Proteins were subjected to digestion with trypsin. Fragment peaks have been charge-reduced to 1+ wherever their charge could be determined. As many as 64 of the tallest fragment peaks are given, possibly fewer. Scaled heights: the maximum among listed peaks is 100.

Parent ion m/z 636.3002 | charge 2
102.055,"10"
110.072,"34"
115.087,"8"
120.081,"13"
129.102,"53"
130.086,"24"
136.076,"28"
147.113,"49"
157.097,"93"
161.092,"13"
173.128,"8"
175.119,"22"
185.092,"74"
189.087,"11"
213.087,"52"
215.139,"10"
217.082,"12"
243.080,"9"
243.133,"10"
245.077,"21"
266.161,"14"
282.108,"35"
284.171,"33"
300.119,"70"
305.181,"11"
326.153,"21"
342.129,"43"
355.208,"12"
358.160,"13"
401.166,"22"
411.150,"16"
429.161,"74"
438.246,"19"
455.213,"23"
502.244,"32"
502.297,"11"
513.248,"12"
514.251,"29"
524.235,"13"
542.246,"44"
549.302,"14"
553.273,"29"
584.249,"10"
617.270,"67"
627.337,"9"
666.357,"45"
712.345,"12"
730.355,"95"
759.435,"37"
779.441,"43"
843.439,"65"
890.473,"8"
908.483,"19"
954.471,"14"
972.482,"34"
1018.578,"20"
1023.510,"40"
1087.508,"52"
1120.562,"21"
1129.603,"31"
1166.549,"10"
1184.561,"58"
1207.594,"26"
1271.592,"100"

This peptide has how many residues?
Residues: 11.

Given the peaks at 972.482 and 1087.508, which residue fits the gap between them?
Delta = 115.026; match: aspartate (D) (residue mass 115.027).

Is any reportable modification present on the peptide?
Reportable modification: yes; oxidation on M8.

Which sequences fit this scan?
* SPDELIDM[Oxidation]AHK (confidence 0.99)

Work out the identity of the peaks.
102.06 -> imm(E), 110.07 -> imm(H), 129.10 -> y1-H2O, 130.09 -> y1-NH3, 147.11 -> y1, 157.10 -> a2, 185.09 -> b2, 213.09 -> internal PD, 215.14 -> internal EL-CO, 217.08 -> internal DE-CO, 243.13 -> internal EL, 245.08 -> internal DE, 266.16 -> y2-H2O, 282.11 -> b3-H2O, 284.17 -> y2, 300.12 -> b3, 342.13 -> internal PDE, 355.21 -> y3, 358.16 -> internal DEL, 401.17 -> a4, 411.15 -> b4-H2O, 429.16 -> b4, 438.25 -> y4-CH4SO, 455.21 -> internal PDEL, 502.24 -> y4, 514.25 -> a5, 524.24 -> b5-H2O, 542.25 -> b5, 553.27 -> y5-CH4SO, 617.27 -> y5, 666.36 -> y6-CH4SO, 712.35 -> y6-H2O, 730.36 -> y6, 779.44 -> y7-CH4SO, 843.44 -> y7, 908.48 -> y8-CH4SO, 954.47 -> y8-H2O, 972.48 -> y8, 1023.51 -> y9-CH4SO, 1087.51 -> y9, 1120.56 -> y10-CH4SO, 1166.55 -> y10-H2O, 1184.56 -> y10, 1271.59 -> prec

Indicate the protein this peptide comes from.
Clustered mitochondria protein isoform X1 (LOC104238675, A0A1U7XKJ6, Nicotiana sylvestris), residues 687 to 697; it is shared, with other genes numbering 2.

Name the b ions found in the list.
b2, b3, b4 and b5.

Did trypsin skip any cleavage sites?
Count: 0.

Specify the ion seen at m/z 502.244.
m/z 502.244 is y4: the last 4 residues (MAHK), charge 1+.